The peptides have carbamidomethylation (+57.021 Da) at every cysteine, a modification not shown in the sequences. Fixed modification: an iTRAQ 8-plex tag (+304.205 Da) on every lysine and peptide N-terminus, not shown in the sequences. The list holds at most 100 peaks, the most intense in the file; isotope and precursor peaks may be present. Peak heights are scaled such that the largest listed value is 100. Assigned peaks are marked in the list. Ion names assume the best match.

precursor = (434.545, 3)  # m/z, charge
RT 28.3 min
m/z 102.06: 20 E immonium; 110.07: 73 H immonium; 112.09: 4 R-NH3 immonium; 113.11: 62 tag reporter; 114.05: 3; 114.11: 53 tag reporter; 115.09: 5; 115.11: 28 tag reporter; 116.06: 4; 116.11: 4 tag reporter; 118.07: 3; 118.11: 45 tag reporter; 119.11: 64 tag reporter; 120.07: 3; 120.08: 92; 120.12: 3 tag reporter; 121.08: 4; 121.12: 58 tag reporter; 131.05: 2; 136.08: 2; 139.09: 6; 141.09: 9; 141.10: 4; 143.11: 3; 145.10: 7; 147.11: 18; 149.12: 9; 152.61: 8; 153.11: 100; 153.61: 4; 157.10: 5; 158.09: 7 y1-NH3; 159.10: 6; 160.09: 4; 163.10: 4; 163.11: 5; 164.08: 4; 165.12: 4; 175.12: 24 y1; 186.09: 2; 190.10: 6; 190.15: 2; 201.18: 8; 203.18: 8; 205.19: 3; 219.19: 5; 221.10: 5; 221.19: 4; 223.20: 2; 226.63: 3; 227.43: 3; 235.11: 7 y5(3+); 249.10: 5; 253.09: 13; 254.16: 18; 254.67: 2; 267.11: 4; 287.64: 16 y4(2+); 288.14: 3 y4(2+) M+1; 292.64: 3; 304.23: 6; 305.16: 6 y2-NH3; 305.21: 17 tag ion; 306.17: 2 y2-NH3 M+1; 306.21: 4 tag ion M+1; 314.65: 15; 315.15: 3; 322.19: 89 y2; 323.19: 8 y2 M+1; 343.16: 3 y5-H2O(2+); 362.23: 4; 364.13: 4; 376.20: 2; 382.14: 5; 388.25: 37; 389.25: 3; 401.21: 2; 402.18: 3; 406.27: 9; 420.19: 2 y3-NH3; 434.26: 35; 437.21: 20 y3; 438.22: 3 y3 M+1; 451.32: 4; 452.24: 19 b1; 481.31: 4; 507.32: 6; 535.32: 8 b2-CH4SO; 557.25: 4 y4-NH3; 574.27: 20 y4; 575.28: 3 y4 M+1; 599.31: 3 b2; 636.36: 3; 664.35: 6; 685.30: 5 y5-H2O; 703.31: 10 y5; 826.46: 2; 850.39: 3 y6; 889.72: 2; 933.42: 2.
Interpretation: M[Oxidation]FEHDFR
Est. probability: 99%
Modified residues: oxidation on M1
Molecular formula: C51[13C]7H84N15[15N]O16S
Calculated mass: 1300.6177 Da
Intensity explained: 55%
Bond coverage: 6 of 6

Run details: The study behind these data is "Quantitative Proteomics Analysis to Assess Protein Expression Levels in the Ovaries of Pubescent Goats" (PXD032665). The sample material stems from Capra hircus. Conditions of this sample: strain: Anhui white goat; material: ovary; itraq mix: prepubertal and pubertal ovaries. Digestion: trypsin. Analysis was carried out on Q Exactive HF.